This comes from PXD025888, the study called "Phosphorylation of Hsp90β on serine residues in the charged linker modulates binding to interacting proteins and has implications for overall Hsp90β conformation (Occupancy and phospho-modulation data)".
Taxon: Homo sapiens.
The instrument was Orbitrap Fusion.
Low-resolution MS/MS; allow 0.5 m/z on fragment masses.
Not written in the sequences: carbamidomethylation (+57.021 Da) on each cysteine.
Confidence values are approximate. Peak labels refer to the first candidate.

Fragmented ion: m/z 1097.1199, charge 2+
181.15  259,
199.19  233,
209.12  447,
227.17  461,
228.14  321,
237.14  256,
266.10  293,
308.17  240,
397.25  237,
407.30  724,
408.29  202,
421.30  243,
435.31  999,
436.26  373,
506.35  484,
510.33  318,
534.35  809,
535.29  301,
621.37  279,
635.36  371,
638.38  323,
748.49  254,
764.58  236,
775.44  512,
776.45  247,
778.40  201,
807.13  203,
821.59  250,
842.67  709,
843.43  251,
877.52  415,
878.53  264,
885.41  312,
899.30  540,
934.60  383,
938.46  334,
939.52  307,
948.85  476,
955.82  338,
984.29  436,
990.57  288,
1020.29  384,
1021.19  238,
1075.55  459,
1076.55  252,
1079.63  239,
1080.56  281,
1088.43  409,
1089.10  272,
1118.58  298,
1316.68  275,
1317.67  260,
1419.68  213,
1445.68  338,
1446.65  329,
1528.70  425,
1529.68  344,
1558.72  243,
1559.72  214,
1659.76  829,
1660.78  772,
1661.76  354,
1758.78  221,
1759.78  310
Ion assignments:
397.25,y_3 +LEK[+8.0142]
510.33,y_4 +L
638.38,y_5 +Q
775.44,y_6 +H
938.46,y_7 +Y
1075.55,y_8 +H
1316.68,y_10 +LQ
1445.68,y_11 +E
1558.72,y_12 +L
1659.76,y_13 +T
1758.78,y_14 +V
948.85,y_15++ +H
984.29,y_16++ +A
227.17,b_2 +LL
435.31,b_4 +AH
534.35,b_5 +V
635.36,b_6 +T
748.49,b_7 +L
877.52,b_8 +E
990.57,b_9 +L
1118.58,b_10 +Q
778.40,b_13++ +HYH
842.67,b_14++ +Q
1020.29,b_17++ +LLE
266.10,y_2-H2O
621.37,y_5-NH3
821.59,y_13-H2O++
209.12,b_2-H2O
199.19,a_2
407.30,a_4
506.35,a_5
1088.43,parent-H2O++
1089.10,parent-NH3++
436.26,b_4 isotope
535.29,b_5 isotope
776.45,y_6 isotope
878.53,b_8 isotope
1076.55,y_8 isotope
1317.67,y_10 isotope
1446.65,y_11 isotope
1559.72,y_12 isotope
1660.78,y_13 isotope
Putative IDs:
* LLAHVTLELQHYHQLLEK[+8.0142], probability 0.99
PTMs: a heavy SILAC label on K18; Elemental formula: C95[13C]6H161N25[15N]2O27; Backbone bonds with an ion: 15 of 17; From protein: Methionine--tRNA ligase, cytoplasmic (MARS1, P56192); Position in protein: 681-698; Residues the ladder does not order: L16-E17